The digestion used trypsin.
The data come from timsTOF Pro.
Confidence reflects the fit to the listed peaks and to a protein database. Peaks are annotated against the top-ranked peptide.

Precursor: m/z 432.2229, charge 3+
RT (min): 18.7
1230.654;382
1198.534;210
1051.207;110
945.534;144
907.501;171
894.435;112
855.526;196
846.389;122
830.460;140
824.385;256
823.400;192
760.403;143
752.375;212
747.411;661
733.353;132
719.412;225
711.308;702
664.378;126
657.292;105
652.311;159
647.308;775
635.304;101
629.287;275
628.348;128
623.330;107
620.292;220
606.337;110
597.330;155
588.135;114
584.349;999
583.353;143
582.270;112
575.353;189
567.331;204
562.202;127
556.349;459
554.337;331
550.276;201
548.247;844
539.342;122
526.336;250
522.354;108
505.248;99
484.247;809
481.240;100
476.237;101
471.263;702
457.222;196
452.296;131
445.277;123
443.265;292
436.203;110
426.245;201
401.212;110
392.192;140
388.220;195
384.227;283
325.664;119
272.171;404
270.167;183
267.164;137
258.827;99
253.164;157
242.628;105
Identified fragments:
y2 +PR	272.171
y3 +E	401.212
y4 +M[Oxidation]	548.247
y5 +Y	711.308
y6 +L	824.385
b4	471.263
b5 +L	584.349
b6 +Y	747.411
y4-CH4SO	484.247
y5-CH4SO	647.308
b2-NH3	253.164
a6	719.412
Putative peptide: LRNSLYM[Oxidation]EPR
Reliability: very strong, 99%
Mods: oxidation on M7; Elemental formula: C55H91N17O17S; Monoisotopic mass: 1293.6500 Da; Share of listed intensity explained: 43%; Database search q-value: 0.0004